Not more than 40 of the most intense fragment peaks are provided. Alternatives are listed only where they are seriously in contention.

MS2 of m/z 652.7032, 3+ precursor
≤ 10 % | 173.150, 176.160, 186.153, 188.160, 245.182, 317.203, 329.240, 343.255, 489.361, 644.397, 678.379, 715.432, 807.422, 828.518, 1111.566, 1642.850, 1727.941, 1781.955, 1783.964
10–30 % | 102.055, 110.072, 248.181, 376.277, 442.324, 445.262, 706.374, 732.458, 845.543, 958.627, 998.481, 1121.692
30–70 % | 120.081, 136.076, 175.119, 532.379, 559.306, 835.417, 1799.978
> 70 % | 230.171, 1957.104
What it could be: {"[+229.1629]-SGANFEYIIAEK[+229.1629]R": "almost certain"}
Modifications: a TMT 6/10/11-plex tag on the N-terminus and a TMT 6/10/11-plex tag on K12
Precursor mass error: -0.2 ppm
Intensity explained: 61%
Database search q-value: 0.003
Protein match: Enoyl-CoA hydratase, mitochondrial (ECHS1, P30084)
Peptide ends: one end was not made by the enzyme
Interpreted peaks: 102.055: immonium E; 120.081: immonium F; 136.076: immonium Y; 175.119: y1; 230.171: cleaved tag; 317.203: b1; 445.262: b3; 532.379: y2; 559.306: b4; 644.397: y3-NH3; 678.379: a5; 706.374: b5; 715.432: y4-NH3; 732.458: y4; 807.422: a6; 828.518: y5-NH3; 835.417: b6; 845.543: y5; 958.627: y6; 998.481: b7; 1111.566: b8; 1121.692: y7

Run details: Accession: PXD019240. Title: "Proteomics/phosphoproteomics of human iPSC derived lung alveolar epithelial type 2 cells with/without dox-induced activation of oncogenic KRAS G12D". The sample analysed here came from Homo sapiens. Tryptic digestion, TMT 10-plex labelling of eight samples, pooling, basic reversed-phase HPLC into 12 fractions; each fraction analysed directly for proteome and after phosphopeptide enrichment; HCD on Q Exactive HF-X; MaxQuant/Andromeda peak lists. Recorded for this sample: strain: iPSC line with NKX2-1 GFP and SFTPC tdTomato reporters; material: iPSC-derived alveolar epithelial type 2 cells; genotype: doxycycline-inducible KRAS G12D in AAVS1; extract: whole proteome; tmt mix: doxycycline vs vehicle. Proteins were proteolysed with trypsin. Spectra were acquired on Q Exactive HF-X. Note that fragments of known charge are reported as if singly charged.